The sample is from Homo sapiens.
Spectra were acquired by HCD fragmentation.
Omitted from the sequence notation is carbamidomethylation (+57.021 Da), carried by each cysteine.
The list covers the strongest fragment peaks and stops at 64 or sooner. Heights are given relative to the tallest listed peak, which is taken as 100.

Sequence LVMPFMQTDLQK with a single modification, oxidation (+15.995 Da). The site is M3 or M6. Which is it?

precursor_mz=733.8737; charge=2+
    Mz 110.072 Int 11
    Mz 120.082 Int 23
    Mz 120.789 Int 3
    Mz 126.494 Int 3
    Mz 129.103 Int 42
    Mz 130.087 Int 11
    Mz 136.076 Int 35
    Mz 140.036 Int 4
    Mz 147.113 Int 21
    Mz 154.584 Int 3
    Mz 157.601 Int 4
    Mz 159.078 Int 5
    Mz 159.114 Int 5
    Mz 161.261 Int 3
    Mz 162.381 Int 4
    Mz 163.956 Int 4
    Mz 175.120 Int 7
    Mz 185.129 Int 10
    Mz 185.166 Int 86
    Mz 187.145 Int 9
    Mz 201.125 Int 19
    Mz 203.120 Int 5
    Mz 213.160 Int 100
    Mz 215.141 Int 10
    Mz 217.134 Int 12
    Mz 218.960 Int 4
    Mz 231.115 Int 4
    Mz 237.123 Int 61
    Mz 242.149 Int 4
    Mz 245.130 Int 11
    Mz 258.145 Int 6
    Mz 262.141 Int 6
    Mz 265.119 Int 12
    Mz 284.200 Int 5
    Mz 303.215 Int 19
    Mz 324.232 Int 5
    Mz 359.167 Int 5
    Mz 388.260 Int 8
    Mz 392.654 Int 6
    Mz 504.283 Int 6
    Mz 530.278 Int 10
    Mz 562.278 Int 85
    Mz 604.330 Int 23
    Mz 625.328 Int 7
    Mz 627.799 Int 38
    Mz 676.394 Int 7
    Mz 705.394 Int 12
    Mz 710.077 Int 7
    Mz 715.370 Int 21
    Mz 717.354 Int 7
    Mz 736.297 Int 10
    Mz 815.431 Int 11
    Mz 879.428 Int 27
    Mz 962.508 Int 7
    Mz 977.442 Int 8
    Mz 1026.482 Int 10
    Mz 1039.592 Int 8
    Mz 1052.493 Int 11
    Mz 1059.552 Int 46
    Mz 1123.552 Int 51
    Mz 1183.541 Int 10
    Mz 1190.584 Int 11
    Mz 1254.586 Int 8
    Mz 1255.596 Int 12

With the modification on M6 there is a fit to y9++ at 562.278, y7+ at 879.428 and y9+ at 1123.552; with it on M3 there is not. Result: site M6, LVMPFM[+15.9949]QTDLQK.

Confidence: very high
Identified fragments:
mz,ion
213.160,b2+
185.166,a2+
562.278,y9++
1123.552,y9+
1059.552,y9-CH4SO+
129.103,y1-H2O+
627.799,y10++
879.428,y7+
604.330,y5+
120.082,immonium F
715.370,y6-NH3+
147.113,y1+
217.134,PF-CO internal
130.087,y1-NH3+
815.431,y7-CH4SO+
245.130,PF internal
1190.584,y10-CH4SO+
530.278,y9-CH4SO++
736.297,PFM[+15.9949]QTD internal
388.260,y3+
1254.586,y10+
717.354,b6-H2O+
258.145,y2-NH3+
242.149,LQ internal